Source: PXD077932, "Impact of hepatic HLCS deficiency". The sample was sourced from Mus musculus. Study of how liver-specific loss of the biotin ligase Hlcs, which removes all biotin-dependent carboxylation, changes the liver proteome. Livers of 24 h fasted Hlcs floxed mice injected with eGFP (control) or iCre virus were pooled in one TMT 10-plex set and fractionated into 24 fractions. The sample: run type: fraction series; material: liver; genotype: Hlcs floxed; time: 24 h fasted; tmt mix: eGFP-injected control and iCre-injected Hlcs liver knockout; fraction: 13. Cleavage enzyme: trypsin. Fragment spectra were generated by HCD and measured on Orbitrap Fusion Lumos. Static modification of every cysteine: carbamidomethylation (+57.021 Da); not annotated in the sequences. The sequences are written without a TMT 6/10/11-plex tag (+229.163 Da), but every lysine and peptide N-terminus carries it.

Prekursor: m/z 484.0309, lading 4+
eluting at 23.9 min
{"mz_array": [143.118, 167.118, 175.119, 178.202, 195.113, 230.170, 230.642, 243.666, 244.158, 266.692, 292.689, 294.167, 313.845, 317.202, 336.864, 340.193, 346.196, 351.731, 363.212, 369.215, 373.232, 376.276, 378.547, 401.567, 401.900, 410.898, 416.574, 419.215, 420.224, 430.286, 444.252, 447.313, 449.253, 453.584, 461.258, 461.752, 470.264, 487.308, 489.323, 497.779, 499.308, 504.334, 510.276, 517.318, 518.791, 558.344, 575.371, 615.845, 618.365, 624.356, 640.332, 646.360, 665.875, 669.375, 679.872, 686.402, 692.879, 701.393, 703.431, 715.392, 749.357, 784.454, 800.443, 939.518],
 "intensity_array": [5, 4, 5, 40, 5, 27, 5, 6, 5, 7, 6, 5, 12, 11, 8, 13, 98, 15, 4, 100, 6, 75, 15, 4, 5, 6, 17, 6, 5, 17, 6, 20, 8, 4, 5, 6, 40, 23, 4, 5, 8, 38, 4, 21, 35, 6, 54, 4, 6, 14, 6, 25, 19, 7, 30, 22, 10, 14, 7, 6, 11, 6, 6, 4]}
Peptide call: SISEHRPPPQAQK
Reliability: 0.99
Elemental formula: C79[13C]8H143N23[15N]2O24
Monoisotopic mass: 1932.0947 Da
Bonds covered: 11 of 12
Species: Mus musculus
Measured neutral mass: 1932.094 Da
Order taken from the database: H5-R6
Identified fragments: 346.20 = b7+++, 376.28 = y1+, 575.37 = y3+, 470.26 = b6++, 504.33 = y2+, 518.79 = b7++, 679.87 = b10++, 230.17 = tag ion, 646.36 = b4+, 487.31 = y2-NH3+, 686.40 = y4-NH3+, 517.32 = b3+, 430.29 = b2+, 378.55 = b8+++, 313.85 = b6+++, 317.20 = b1+, 499.31 = b3-H2O+, 703.43 = y4+, 618.37 = a4+, 800.44 = y12-NH3++, 558.34 = y3-NH3+, 461.75 = b6-NH3++, 410.90 = b9+++, 715.39 = b11++, 461.26 = b6-H2O++, 195.11 = int(PP), 294.17 = int(HR), 420.22 = int(PPPQ), 244.16 = y2-NH3++, 167.12 = int(PP-CO), 510.28 = b7-NH3++, 615.85 = b9++, 489.32 = a3+, 453.58 = b10+++, 939.52 = b6+